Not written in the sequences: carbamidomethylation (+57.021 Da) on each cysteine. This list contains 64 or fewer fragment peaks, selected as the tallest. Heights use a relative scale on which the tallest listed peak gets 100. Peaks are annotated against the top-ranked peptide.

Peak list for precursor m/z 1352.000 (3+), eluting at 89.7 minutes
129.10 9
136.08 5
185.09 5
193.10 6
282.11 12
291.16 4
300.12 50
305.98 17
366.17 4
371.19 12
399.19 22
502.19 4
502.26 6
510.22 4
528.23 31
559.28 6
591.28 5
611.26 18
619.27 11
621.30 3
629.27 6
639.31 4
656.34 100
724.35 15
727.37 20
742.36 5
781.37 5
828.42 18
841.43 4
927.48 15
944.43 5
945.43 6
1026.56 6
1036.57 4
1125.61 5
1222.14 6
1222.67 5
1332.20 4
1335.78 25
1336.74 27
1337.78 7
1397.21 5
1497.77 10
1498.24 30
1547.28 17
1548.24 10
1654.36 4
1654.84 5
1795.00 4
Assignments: {"291.16": "y3 +SGK", "502.26": "y5 +PN", "559.28": "y6 +G", "656.34": "y7 +P", "727.37": "y8 +A", "828.42": "y9 +T", "927.48": "y10 +V", "1026.56": "y11 +V", "1125.61": "y12 +V", "1335.78": "y14 +PI", "1795.00": "y18", "619.27": "b6", "129.10": "y1-H2O", "639.31": "y7-NH3", "502.19": "b5-H2O", "944.43": "b9-H2O", "193.10": "a2", "591.28": "a6", "282.11": "int(PSD-H2O)", "300.12": "int(PSD)", "366.17": "int(PGPN)", "399.19": "int(PSDV)", "528.23": "int(PSDVE)", "629.27": "int(PSDVET)", "136.08": "imm. Y"}
Peptide: GYPSDVETIVSDEGYGANEYIETTKPIVVVTAPGPNSGK
P(correct): 0.90
Not ruled out: n/a
Modified residues: none | Molecular formula: C179H277N43O64 | Cleavages seen: 12 of 38 | From protein: UPF0371 protein CD630_08980 (CD630_08980, Q18A92) | Protein positions: 143-181 | Organism: Clostridioides difficile | Stretches of unproven order: G1-V6, E7-I21, E22-K25, P26-I27, P35-N36, S37-K39

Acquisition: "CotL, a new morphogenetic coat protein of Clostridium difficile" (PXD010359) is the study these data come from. Source organism: Clostridioides difficile 630. Recorded for this sample: strain: 630; material: spores; extract: total spore proteins, urea 8 M. Protease: trypsin. Acquisition: HCD on Q Exactive HF.